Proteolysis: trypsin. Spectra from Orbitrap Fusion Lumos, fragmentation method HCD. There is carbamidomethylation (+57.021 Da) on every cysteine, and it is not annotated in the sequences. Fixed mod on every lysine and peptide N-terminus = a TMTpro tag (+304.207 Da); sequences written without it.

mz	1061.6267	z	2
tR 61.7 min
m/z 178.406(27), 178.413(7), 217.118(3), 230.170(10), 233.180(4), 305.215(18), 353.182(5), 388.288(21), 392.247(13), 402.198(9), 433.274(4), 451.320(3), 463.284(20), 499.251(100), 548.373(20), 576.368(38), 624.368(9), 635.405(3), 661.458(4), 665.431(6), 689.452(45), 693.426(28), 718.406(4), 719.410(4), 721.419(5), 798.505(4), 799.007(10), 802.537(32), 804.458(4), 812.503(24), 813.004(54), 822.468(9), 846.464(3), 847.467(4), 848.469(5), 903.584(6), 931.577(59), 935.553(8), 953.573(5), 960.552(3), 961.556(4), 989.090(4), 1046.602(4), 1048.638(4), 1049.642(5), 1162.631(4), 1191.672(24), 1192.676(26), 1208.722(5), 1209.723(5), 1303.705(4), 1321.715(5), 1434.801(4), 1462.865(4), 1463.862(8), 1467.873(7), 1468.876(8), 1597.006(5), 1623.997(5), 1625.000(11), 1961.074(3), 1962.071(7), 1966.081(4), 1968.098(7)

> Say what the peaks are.
402.198: y4, 499.251: y5 +P, 392.247: b1 +S, 463.284: b2 +A, 576.368: b3 +L, 689.452: b4 +L, 802.537: b5 +L, 931.577: b6 +E, 1623.997: b9 +PYK, 812.503: b9²⁺, 548.373: a3, 661.458: a4, 903.584: a6, 353.182: int PPSA, 693.426: int PYK, 822.468: int EPYK, 305.215: tag ion

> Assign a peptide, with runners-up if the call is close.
{"SALLLEPYKPPSAQ": "99%"}